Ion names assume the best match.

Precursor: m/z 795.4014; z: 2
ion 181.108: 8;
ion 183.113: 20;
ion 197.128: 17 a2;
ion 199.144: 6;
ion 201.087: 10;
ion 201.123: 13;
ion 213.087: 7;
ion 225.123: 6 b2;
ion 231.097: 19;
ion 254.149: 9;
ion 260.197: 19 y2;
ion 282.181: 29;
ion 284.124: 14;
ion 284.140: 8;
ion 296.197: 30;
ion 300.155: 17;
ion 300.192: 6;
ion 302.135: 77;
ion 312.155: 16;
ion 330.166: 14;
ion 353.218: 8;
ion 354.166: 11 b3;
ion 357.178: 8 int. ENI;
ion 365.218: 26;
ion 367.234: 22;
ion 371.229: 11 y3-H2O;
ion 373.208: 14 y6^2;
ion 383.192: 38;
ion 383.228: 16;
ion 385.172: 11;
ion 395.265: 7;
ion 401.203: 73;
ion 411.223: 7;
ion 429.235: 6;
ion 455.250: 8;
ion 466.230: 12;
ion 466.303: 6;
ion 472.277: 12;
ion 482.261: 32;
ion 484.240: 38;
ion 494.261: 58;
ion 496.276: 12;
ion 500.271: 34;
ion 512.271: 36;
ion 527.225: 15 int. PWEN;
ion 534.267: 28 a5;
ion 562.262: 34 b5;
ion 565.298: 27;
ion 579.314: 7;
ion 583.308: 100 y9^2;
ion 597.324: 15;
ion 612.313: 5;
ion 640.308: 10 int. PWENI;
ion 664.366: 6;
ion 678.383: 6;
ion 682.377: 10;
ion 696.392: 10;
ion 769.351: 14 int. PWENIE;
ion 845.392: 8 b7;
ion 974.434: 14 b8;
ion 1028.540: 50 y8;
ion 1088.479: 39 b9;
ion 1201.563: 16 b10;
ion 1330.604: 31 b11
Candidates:
1) (pyro)-QLEAHPWENIEIK, very high
Elemental formula: C73H108N18O22
Calculated monoisotopic mass: 1588.7886 Da
Bond coverage: 9 of 12
Protein match: 30S ribosomal protein S1 (rpsA, Q8KFN4)
Location: 252-264
Measured neutral mass: 1588.788 Da

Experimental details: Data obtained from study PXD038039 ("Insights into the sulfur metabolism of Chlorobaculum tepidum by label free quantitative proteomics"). The sample derives from Chlorobaculum tepidum TLS. Sample conditions: material: whole cell lysate; time: 20 hours post incubation. Enzymatic digestion was performed using trypsin. Ion dissociation was performed by HCD.